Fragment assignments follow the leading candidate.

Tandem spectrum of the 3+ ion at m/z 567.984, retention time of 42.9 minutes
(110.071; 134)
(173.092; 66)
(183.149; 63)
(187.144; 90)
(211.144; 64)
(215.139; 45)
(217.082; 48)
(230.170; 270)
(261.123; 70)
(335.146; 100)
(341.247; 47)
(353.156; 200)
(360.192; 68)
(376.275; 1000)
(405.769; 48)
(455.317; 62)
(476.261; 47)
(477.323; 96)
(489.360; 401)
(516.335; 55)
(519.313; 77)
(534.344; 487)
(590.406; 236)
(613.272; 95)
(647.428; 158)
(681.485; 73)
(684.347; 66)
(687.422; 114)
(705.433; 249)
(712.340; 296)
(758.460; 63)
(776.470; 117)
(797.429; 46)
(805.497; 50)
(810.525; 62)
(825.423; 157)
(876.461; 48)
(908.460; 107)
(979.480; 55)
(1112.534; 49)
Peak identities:
y1	376.275
y2	489.360
y3	590.406
y4	705.433
y5	776.470
b3	353.156
b5	613.272
b6	712.340
b7	825.423
b10	1112.534
y4-H2O	687.422
y5-H2O	758.460
b3-H2O	335.146
b8-H2O	908.460
a6	684.347
a7	797.429
internal-TA	173.092
internal-LT-CO	187.144
internal-LT	215.139
internal-DT	217.082
internal-PY	261.123
internal-PYV	360.192
immonium H	110.071
tag ion	230.170
Best match: SQHPYVLTADTLK[TMT6plex]
Chance of being right: 99%
Chemical formula: C74[13C]4H125N18[15N]O23; Matched intensity: 73%; Bonds covered: 9 of 12; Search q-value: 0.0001; Precursor neutral mass: 1700.930 Da

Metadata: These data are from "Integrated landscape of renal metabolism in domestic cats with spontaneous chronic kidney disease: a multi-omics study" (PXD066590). The sample originates from Felis catus. Conditions of this sample: material: kidney medulla. Digestion of the proteins employed trypsin. Instrument: Orbitrap Fusion Lumos.